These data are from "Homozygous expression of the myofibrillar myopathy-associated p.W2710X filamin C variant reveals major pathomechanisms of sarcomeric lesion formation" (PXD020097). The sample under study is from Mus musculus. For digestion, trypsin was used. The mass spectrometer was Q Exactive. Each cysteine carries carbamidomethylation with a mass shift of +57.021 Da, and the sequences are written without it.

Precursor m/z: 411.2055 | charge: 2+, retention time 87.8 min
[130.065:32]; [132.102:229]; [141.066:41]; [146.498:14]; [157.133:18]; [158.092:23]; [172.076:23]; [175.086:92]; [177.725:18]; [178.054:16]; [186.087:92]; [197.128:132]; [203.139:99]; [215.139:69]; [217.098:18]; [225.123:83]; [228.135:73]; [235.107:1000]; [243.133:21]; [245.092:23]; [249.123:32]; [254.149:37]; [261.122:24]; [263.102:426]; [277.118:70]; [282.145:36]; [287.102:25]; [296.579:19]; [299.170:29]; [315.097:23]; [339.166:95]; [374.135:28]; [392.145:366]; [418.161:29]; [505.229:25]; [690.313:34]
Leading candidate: DFELNAL
Posterior probability: 95%
Mods: none
Error: -0.3 ppm
Intensity explained: 80%
Bond coverage: 5 of 6
Source protein: Myosin-7 (Myh7, Q91Z83)
Location: 1084-1090
Species: Mus musculus
Observed mass: 820.396 Da
Specificity: one end was not made by the enzyme
Order taken from the database: D1-F2
Annotated peaks: a2 (235.11), b2 (263.10), b3 (392.15), y1 (132.10), y2 (203.14), int NA (186.09), int EL-18 (225.12), int LN (228.14), int FE (277.12), int EL-28 (215.14), b6 (690.31), int FE-28 (249.12), y3-18 (299.17), b3-18 (374.14), b4 (505.23), int NA-28 (158.09), b2-18 (245.09), int EL (243.13)